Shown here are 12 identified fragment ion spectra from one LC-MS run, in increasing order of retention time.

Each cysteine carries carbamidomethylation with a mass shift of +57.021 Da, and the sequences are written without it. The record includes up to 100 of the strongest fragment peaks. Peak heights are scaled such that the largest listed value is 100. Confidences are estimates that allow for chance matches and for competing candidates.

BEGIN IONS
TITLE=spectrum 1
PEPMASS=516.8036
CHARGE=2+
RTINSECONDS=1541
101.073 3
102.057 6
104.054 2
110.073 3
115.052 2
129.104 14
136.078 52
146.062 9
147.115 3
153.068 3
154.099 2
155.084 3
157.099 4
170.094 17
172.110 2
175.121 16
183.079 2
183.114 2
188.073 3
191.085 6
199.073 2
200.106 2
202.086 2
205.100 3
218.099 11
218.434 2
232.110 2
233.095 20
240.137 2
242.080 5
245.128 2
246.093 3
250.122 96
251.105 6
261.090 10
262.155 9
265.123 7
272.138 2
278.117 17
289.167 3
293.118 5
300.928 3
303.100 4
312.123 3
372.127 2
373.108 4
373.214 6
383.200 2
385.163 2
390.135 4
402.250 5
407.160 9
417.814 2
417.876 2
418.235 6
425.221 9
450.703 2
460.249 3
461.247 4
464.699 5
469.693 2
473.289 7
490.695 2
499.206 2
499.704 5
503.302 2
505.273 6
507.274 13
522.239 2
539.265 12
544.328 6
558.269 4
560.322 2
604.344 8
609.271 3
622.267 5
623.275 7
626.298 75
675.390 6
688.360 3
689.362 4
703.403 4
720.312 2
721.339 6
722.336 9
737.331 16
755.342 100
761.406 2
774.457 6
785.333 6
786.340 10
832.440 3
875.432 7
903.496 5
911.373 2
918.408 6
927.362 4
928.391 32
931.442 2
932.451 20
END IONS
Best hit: KEVATAGLSR selected as M+1
Match confidence: 0.90
Other candidates: nothing close
Theoretical neutral mass: 1030.5771 Da
Measured neutral mass: 1031.593 Da (M+1 peak)
Peak annotations: 102.057 (immonium E), 175.121 (y1), 240.137 (b2-H2O), 245.128 (y2-NH3), 262.155 (y2), 503.302 (y5), 604.344 (y6), 675.390 (y7), 774.457 (y8), 903.496 (y9)

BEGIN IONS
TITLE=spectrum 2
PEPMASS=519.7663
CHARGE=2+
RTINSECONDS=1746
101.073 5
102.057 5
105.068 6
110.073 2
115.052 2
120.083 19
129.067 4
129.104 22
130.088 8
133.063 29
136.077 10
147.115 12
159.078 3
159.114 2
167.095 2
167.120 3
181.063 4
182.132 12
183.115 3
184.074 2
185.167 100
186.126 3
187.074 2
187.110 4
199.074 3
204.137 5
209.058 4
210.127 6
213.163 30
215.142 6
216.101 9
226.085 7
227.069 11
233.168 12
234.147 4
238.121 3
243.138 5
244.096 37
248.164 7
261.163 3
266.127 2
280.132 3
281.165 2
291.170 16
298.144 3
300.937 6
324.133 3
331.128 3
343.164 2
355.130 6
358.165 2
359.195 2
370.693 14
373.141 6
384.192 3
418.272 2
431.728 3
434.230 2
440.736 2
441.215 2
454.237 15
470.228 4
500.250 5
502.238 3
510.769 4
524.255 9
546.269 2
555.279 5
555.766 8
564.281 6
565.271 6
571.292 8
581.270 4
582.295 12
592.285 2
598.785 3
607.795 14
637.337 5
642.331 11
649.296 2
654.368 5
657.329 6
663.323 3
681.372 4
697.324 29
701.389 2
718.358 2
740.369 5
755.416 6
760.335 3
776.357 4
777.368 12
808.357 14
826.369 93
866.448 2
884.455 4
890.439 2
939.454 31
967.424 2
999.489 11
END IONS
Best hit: VLEDQYGSK
Match confidence: 0.99
Other candidates: nothing close
Theoretical neutral mass: 1037.5029 Da
Measured neutral mass: 1037.518 Da
Peak annotations: 101.073 (immonium Q), 102.057 (immonium E), 129.104 (y1-H2O), 130.088 (y1-NH3), 136.077 (immonium Y), 147.115 (y1), 185.167 (a2), 213.163 (b2), 215.142 (int(LE-CO)), 216.101 (int(DQ-CO)), 234.147 (y2), 243.138 (int(LE)), 244.096 (int(DQ)), 291.170 (y3), 355.130 (int(EDQ-H2O)), 358.165 (int(LED)), 373.141 (int(EDQ)), 454.237 (y4), 470.228 (y8²⁺), 564.281 (y5-H2O), 565.271 (y5-NH3), 582.295 (y5), 697.324 (y6), 808.357 (y7-H2O), 826.369 (y7), 939.454 (y8)

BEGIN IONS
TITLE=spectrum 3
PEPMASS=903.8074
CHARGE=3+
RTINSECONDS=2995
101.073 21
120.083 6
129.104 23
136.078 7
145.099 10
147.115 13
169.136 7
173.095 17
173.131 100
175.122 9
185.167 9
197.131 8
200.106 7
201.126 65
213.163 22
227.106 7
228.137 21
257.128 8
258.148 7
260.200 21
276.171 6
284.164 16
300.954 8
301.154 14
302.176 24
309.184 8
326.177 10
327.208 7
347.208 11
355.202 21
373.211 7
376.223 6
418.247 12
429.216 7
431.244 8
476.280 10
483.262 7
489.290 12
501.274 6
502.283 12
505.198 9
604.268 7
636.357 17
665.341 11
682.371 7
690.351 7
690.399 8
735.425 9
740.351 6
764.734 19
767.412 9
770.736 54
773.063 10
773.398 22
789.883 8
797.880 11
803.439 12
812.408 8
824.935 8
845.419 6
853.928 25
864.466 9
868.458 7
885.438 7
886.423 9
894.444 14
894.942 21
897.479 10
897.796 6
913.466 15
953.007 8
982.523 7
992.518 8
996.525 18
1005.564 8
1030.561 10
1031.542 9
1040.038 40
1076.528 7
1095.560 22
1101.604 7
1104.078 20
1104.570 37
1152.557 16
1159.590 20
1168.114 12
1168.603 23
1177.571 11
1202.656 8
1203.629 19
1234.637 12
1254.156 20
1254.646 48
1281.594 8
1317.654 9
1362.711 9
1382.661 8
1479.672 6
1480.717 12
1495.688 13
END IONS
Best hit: TVTAQQSSSAVDAVKNDSEVTLTDLK selected as M+2
Match confidence: 0.98
Other candidates: nothing close
Theoretical neutral mass: 2706.3559 Da
Measured neutral mass: 2708.400 Da (M+2 peak)
Peak annotations: 101.073 (immonium Q), 129.104 (y1-H2O), 147.115 (y1), 173.131 (a2), 201.126 (b2), 258.148 (int(SAV)), 260.200 (y2), 284.164 (b3-H2O), 301.154 (int(TAQ)), 302.176 (b3), 355.202 (b4-H2O), 373.211 (b4), 429.216 (int(TAQQ)), 476.280 (y4), 483.262 (b5-H2O), 501.274 (b5), 953.007 (y18²⁺), 996.525 (y19²⁺), 1005.564 (y9), 1031.542 (y20-NH3²⁺), 1040.038 (y20²⁺), 1095.560 (y21-NH3²⁺), 1104.078 (y21²⁺), 1104.570 (y21²⁺ iso1), 1159.590 (y22-NH3²⁺), 1168.114 (y22²⁺), 1203.629 (y23²⁺), 1234.637 (y11), 1254.156 (y24²⁺), 1254.646 (y24²⁺ iso1), 1362.711 (y12)

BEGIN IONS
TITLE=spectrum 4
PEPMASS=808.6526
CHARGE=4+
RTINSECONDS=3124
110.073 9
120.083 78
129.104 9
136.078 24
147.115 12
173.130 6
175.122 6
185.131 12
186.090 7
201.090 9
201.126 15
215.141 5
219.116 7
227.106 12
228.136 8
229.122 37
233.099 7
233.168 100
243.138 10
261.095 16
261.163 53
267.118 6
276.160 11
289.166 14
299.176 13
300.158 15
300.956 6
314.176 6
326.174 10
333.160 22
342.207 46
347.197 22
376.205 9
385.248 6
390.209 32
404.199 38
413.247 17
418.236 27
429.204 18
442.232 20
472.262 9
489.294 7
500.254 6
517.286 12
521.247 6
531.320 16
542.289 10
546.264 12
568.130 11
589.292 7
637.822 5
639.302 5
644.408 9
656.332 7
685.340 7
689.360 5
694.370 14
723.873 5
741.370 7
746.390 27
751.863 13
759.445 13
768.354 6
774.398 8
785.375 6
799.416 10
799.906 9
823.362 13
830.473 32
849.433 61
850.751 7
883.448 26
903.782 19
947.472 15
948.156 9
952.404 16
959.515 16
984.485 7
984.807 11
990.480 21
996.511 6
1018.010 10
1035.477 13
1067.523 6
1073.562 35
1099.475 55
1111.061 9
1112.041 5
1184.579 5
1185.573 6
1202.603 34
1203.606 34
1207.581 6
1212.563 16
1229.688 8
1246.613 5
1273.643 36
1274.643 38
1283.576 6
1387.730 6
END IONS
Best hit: FLEMYPEVSVTKDEDTVSYIHGATVENR selected as M+2
Match confidence: 0.99
Other candidates: nothing close
Theoretical neutral mass: 3228.5285 Da
Measured neutral mass: 3230.581 Da (M+2 peak)
Peak annotations: 110.073 (immonium H), 120.083 (immonium F), 136.078 (immonium Y), 175.122 (y1), 201.090 (y3-NH3²⁺), 233.168 (a2), 261.163 (b2), 289.166 (y2), 326.174 (int(PEV)), 390.209 (b3), 442.232 (y8²⁺), 500.254 (y4-NH3), 517.286 (y4), 521.247 (b4), 689.360 (y6), 723.873 (y13²⁺), 746.390 (y7), 849.433 (y23³⁺), 883.448 (y8), 903.782 (y24³⁺), 947.472 (y25³⁺), 990.480 (y26³⁺), 996.511 (y9), 1018.010 (y18²⁺), 1067.523 (y19²⁺), 1111.061 (y20²⁺), 1246.613 (y11), 1273.643 (y23²⁺)

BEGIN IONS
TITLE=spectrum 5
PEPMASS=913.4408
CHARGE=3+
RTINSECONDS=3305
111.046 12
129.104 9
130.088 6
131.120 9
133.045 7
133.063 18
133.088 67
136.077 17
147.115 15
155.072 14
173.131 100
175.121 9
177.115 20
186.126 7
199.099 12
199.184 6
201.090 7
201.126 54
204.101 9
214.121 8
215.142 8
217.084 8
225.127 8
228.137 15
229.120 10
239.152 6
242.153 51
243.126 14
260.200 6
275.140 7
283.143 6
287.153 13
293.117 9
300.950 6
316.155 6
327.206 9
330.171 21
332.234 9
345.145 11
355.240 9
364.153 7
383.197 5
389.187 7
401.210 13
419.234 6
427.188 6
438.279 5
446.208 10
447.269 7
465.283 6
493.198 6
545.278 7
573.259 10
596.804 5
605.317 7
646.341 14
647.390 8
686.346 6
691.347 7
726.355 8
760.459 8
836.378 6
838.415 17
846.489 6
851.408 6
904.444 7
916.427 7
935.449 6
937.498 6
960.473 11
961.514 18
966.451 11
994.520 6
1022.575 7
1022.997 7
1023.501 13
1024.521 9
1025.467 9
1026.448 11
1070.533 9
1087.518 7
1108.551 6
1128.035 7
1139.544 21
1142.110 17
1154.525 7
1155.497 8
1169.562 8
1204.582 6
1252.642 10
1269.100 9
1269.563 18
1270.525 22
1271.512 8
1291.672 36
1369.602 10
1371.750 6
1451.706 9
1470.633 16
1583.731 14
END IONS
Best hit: SIEAYEITESYCPGDFDLSIDGKK selected as M+1
Match confidence: 0.99
Other candidates: nothing close
Theoretical neutral mass: 2736.2476 Da
Measured neutral mass: 2737.301 Da (M+1 peak)
Peak annotations: 129.104 (y1-H2O), 130.088 (y1-NH3), 133.045 (immonium C(cam)), 136.077 (immonium Y), 147.115 (y1), 173.131 (a2), 201.126 (b2), 316.155 (int(DLS)), 330.171 (b3), 332.234 (y3), 364.153 (int(EAY)), 383.197 (b4-H2O), 401.210 (b4), 493.198 (int(EAYE)), 646.341 (y12²⁺), 726.355 (y13²⁺), 851.408 (y15²⁺), 966.451 (y17²⁺), 1022.575 (y9), 1022.997 (y18²⁺), 1023.501 (y18²⁺ iso1), 1087.518 (y19²⁺), 1269.100 (y22²⁺), 1291.672 (y12), 1451.706 (y13)

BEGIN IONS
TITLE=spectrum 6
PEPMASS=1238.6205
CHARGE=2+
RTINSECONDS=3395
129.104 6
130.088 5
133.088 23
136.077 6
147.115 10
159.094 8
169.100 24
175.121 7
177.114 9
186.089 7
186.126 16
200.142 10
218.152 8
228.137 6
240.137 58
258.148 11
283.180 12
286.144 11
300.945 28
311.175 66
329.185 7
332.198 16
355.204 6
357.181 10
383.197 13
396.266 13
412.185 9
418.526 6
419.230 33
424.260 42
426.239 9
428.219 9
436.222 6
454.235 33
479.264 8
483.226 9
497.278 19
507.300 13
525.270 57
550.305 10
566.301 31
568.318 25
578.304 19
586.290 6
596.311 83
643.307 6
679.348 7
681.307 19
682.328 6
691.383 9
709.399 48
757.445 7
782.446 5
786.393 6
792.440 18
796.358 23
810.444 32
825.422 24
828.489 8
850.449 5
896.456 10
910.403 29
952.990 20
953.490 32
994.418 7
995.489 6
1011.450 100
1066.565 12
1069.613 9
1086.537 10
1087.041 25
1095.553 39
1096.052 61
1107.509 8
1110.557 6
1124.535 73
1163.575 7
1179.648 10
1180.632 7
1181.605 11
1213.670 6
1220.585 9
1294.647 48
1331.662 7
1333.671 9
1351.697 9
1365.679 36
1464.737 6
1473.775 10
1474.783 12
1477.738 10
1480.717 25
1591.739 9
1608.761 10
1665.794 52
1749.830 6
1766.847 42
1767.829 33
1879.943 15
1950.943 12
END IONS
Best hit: N(deam)GLPAAALTGQDAGIITNDDFSNAK selected as M+1
Match confidence: 0.90
Other candidates: nothing close
Theoretical neutral mass: 2474.1925 Da
Measured neutral mass: 2475.226 Da (M+1 peak)
Peak annotations: 129.104 (y1-H2O), 130.088 (y1-NH3), 147.115 (y1), 169.100 (int(PA)), 186.089 (int(GQ)), 200.142 (y2-H2O), 218.152 (y2), 240.137 (int(PAA)), 258.148 (a3), 286.144 (b3), 311.175 (int(PAAA)), 329.185 (int(ITN)), 332.198 (y3), 355.204 (a4), 357.181 (int(DAGI)), 383.197 (b4), 419.230 (y4), 424.260 (int(PAAAL)), 426.239 (a5), 436.222 (b5-H2O), 454.235 (b5), 497.278 (a6), 525.270 (b6), 566.301 (y5), 568.318 (a7), 578.304 (b7-H2O), 596.311 (b7), 691.383 (b8-H2O), 709.399 (b8), 782.446 (a9), 792.440 (b9-H2O), 796.358 (y7), 810.444 (b9), 850.449 (b10-NH3), 910.403 (y8), 994.418 (y9-NH3), 1011.450 (y9), 1086.537 (y22-H2O²⁺), 1087.041 (y22-NH3²⁺), 1095.553 (y22²⁺), 1096.052 (y22²⁺ iso1), 1107.509 (y10-NH3), 1110.557 (b12), 1124.535 (y10), 1163.575 (b13-H2O), 1181.605 (b13), 1294.647 (y12), 1351.697 (b15), 1365.679 (y13), 1480.717 (y14), 1591.739 (y15-NH3), 1608.761 (y15), 1665.794 (y16), 1749.830 (y17-NH3), 1766.847 (y17), 1879.943 (y18)

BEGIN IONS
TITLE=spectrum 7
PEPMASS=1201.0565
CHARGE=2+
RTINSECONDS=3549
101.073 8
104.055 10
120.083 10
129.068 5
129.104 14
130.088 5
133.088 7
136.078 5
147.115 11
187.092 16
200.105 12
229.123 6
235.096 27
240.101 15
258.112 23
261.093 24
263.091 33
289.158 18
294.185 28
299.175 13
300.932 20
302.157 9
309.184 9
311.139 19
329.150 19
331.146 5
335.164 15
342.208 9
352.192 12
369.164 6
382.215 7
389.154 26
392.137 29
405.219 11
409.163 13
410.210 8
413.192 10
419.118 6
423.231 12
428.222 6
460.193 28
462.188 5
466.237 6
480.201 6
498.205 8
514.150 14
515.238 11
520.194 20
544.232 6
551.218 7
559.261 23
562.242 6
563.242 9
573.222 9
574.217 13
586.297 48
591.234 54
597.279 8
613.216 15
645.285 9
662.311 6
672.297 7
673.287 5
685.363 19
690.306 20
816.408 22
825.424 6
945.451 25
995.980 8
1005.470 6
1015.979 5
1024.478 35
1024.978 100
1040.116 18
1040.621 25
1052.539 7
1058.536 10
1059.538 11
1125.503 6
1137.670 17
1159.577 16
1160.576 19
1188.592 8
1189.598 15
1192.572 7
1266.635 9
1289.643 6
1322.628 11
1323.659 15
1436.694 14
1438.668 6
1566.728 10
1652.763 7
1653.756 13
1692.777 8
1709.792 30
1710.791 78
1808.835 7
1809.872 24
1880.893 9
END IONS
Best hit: MMEQAVGSENYTIEMVYEFK selected as M+2
Match confidence: 0.85
Other candidates: MMEQAVGSEN(deam)YTIEMVYEFK selected as M+1, probability 0.10
Theoretical neutral mass: 2398.0531 Da
Measured neutral mass: 2400.098 Da (M+2 peak)
Peak annotations for the first candidate: 101.073 (immonium Q), 104.055 (immonium M), 120.083 (immonium F), 129.104 (y1-H2O), 130.088 (y1-NH3), 136.078 (immonium Y), 147.115 (y1), 235.096 (a2), 263.091 (b2), 294.185 (y2), 299.175 (int(QAV)), 311.139 (int(EQA-H2O)), 329.150 (int(EQA)), 389.154 (int(MEQ)), 392.137 (b3), 405.219 (y3-H2O), 423.231 (y3), 428.222 (int(EQAV)), 460.193 (int(MEQA)), 520.194 (b4), 563.242 (a5), 573.222 (b5-H2O), 574.217 (b5-NH3), 586.297 (y4), 591.234 (b5), 662.311 (a6), 672.297 (b6-H2O), 673.287 (b6-NH3), 685.363 (y5), 690.306 (b6), 816.408 (y6), 945.451 (y7), 995.980 (y17-NH3²⁺), 1058.536 (y8), 1059.538 (y8 iso1), 1125.503 (y19-H2O²⁺), 1159.577 (y9), 1160.576 (y9 iso1), 1322.628 (y10), 1436.694 (y11), 1652.763 (y13), 1653.756 (y13 iso1), 1692.777 (y14-NH3), 1709.792 (y14), 1710.791 (y14 iso1), 1808.835 (y15)

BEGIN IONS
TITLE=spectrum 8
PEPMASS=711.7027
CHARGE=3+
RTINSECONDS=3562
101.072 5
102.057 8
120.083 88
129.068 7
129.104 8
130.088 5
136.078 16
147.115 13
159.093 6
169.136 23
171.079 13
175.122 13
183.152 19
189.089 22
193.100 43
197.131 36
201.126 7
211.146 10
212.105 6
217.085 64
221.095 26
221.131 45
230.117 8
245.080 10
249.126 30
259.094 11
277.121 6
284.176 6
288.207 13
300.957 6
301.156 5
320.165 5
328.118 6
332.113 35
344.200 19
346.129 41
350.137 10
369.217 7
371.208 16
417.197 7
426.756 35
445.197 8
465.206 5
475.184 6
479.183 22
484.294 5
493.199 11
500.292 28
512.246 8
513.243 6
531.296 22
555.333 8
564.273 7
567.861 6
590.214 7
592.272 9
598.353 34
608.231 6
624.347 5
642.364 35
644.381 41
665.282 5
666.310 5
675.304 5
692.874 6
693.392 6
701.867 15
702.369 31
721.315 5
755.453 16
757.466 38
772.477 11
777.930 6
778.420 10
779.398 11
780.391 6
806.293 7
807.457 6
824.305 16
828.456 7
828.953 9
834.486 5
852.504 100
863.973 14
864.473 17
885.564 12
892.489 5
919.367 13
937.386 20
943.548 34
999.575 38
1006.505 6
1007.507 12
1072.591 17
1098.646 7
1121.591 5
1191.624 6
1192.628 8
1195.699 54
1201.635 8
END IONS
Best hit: TDEFTDDIPVFPISAISHK selected as M+1
Match confidence: 0.99
Other candidates: nothing close
Theoretical neutral mass: 2131.0474 Da
Measured neutral mass: 2132.086 Da (M+1 peak)
Peak annotations: 102.057 (immonium E), 120.083 (immonium F), 129.104 (y1-H2O), 130.088 (y1-NH3), 147.115 (y1), 169.136 (int(PV-CO)), 183.152 (int(IP-CO)), 189.089 (a2), 197.131 (int(PV)), 201.126 (int(IS)), 211.146 (int(IP)), 217.085 (b2), 221.131 (int(FT-CO)), 245.080 (int(DE)), 249.126 (int(FT)), 277.121 (int(EF)), 284.176 (y2), 328.118 (b3-H2O), 332.113 (int(TDD)), 344.200 (int(PVF)), 346.129 (b3), 369.217 (int(PISA)), 371.208 (y3), 426.756 (y8²⁺), 445.197 (int(TDDI)), 465.206 (a4), 475.184 (b4-H2O), 479.183 (int(FTDD)), 484.294 (y4), 493.199 (b4), 500.292 (y9²⁺), 555.333 (y5), 598.353 (y11²⁺), 642.364 (y6), 755.453 (y7), 806.293 (b7-H2O), 824.305 (b7), 834.486 (y8-H2O), 852.504 (y8), 937.386 (b8), 999.575 (y9), 1007.507 (y18-NH3²⁺), 1098.646 (y10), 1195.699 (y11)

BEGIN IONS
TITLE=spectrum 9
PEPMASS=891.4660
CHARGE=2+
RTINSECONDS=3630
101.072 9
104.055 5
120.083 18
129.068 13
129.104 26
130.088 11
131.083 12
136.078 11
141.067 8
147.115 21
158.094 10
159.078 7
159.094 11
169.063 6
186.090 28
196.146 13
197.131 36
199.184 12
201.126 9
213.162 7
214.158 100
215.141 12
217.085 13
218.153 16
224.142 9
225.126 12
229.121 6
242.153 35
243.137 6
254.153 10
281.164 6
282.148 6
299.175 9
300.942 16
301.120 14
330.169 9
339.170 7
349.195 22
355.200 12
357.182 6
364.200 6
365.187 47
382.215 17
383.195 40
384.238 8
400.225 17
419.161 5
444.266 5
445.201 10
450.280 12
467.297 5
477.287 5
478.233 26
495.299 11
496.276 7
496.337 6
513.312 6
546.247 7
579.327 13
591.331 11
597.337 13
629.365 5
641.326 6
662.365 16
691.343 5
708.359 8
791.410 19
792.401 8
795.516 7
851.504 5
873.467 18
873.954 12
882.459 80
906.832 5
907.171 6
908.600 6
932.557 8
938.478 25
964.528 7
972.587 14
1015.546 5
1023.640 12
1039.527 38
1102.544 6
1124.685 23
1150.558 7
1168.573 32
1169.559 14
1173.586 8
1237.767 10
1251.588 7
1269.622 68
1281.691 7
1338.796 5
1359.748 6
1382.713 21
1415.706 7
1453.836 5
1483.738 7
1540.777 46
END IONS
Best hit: QIGTLTETFEAIEMAK
Match confidence: 0.99
Other candidates: nothing close
Theoretical neutral mass: 1780.8917 Da
Measured neutral mass: 1780.917 Da
Peak annotations: 101.072 (a1), 104.055 (immonium M), 120.083 (immonium F), 129.104 (y1-H2O), 130.088 (y1-NH3), 131.083 (int(GT-CO)), 141.067 (int(GT-H2O)), 147.115 (y1), 159.078 (int(GT)), 197.131 (int(TL-H2O)), 201.126 (y2-NH3), 214.158 (a2), 215.141 (int(TL)), 218.153 (y2), 224.142 (b2-H2O), 225.126 (b2-NH3), 242.153 (b2), 243.137 (int(IE)), 281.164 (b3-H2O), 282.148 (b3-NH3), 299.175 (b3), 349.195 (y3), 382.215 (b4-H2O), 383.195 (b4-NH3), 400.225 (b4), 495.299 (b5-H2O), 513.312 (b5), 591.331 (y5), 597.337 (b6-NH3), 662.365 (y6), 791.410 (y7), 882.459 (p-H2O²⁺), 938.478 (y8), 1039.527 (y9), 1150.558 (y10-H2O), 1168.573 (y10), 1173.586 (b11-H2O), 1269.622 (y11), 1382.713 (y12), 1540.777 (y14)

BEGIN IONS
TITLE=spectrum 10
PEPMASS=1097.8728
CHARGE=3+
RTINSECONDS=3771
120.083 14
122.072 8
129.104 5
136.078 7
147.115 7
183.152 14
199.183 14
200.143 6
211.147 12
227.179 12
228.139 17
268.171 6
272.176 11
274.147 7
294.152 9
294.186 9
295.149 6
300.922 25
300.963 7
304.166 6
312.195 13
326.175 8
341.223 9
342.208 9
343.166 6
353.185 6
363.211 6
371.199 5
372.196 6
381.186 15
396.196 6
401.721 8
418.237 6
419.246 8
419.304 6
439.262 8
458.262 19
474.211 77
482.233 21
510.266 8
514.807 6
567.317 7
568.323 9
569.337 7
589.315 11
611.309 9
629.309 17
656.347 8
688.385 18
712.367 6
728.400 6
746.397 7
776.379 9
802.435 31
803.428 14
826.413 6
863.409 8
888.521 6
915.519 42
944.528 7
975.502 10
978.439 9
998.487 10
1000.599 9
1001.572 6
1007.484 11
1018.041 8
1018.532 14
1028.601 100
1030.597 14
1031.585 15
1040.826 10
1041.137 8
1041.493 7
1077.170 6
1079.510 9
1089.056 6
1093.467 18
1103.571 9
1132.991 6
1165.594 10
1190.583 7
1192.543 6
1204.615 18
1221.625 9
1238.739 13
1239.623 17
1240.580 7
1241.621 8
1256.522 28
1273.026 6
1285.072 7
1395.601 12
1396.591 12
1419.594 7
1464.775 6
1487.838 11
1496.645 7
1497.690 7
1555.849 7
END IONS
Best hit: RADFVVNILPLTSETTNYYDDSFFTSM(ox)K selected as M+1
Match confidence: 0.95
Other candidates: nothing close
Theoretical neutral mass: 3289.5489 Da
Measured neutral mass: 3290.597 Da (M+1 peak)
Peak annotations: 120.083 (immonium F), 129.104 (y1-H2O), 136.078 (immonium Y), 147.115 (y1), 294.152 (y2), 294.186 (int(PLT-H2O)), 312.195 (int(PLT)), 341.223 (int(NIL)), 381.186 (y3), 396.196 (int(FFT)), 401.721 (b7²⁺), 418.237 (y4-CH4SO), 458.262 (b8²⁺), 482.233 (y4), 514.807 (b9²⁺), 589.315 (b5), 629.309 (y5), 688.385 (b6), 776.379 (y6), 802.435 (b7), 863.409 (y7), 915.519 (b8), 978.439 (y8), 1018.041 (b18²⁺), 1028.601 (b9), 1093.467 (y9), 1238.739 (b11), 1256.522 (y10), 1419.594 (y11), 1555.849 (b14)

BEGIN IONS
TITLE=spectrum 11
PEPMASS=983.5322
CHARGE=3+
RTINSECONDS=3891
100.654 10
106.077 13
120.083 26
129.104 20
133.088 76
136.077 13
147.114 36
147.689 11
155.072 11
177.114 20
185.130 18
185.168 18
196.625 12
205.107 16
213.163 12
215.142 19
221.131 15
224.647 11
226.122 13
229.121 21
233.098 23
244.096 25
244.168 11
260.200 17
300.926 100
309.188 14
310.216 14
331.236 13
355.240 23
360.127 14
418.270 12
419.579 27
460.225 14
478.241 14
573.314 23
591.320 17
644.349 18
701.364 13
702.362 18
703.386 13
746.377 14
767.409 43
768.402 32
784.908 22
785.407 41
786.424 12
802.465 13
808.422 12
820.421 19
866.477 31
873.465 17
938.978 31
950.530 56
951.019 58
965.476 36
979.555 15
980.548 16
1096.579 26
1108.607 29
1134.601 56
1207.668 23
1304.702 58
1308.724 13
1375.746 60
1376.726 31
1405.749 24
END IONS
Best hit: LTLPQLSNEVTENEAVVEIVTTM(ox)GTIK selected as M+3
Match confidence: 0.85
Other candidates: other, probability 0.15
Theoretical neutral mass: 2944.5315 Da
Measured neutral mass: 2947.575 Da (M+3 peak)
Peak annotations: 129.104 (y1-H2O), 147.114 (y1), 215.142 (b2), 260.200 (y2), 310.216 (b3-H2O), 418.270 (y4), 767.409 (y7), 866.477 (y8), 979.555 (y9), 1108.607 (y10), 1207.668 (y11)

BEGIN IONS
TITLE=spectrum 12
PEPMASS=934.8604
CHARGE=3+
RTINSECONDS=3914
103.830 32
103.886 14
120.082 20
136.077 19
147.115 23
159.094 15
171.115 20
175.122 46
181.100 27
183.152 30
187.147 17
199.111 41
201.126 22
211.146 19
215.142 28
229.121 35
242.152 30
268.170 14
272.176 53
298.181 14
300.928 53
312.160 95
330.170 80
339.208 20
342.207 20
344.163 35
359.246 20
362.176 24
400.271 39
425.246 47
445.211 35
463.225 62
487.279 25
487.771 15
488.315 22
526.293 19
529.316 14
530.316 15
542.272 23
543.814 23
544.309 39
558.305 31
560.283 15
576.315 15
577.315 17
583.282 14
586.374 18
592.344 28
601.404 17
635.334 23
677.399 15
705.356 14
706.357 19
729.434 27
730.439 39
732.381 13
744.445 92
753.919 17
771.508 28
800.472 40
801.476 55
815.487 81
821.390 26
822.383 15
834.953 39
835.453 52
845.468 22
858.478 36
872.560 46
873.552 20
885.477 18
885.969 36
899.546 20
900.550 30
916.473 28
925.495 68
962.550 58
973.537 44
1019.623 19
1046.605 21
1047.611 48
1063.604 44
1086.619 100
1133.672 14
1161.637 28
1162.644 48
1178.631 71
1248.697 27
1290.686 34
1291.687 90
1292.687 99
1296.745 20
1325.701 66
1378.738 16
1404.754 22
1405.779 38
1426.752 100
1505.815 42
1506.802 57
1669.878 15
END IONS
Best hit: LQANAHPIQLPIGAEDNFTGIIDLIK selected as M+1
Match confidence: 0.99
Other candidates: nothing close
Theoretical neutral mass: 2800.5123 Da
Measured neutral mass: 2801.559 Da (M+1 peak)
Peak annotations: 120.082 (immonium F), 147.115 (y1), 187.147 (y3²⁺), 242.152 (b2), 487.279 (b9²⁺), 488.315 (y4), 543.814 (b10²⁺), 592.344 (b11²⁺), 601.404 (y5), 635.334 (b6), 677.399 (b13²⁺), 732.381 (b7), 771.508 (y7), 834.953 (b16²⁺), 835.453 (b16²⁺ iso1), 845.468 (b8), 858.478 (y16²⁺), 872.560 (y8), 973.537 (b9), 1019.623 (y9), 1086.619 (b10), 1133.672 (y10), 1248.697 (y11), 1296.745 (b12), 1505.815 (y14)

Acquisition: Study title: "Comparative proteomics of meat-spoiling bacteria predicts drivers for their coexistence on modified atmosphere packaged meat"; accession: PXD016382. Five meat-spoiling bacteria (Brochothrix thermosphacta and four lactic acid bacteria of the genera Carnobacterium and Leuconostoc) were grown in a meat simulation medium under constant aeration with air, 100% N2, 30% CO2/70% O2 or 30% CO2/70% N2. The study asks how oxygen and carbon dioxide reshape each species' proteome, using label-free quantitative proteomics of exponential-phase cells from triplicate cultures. Recorded for this sample: material: bacterial cells; medium: meat simulation medium; time: exponential growth phase. Enzyme: trypsin. Mass spectrometer Q Exactive HF-X, fragmentation HCD.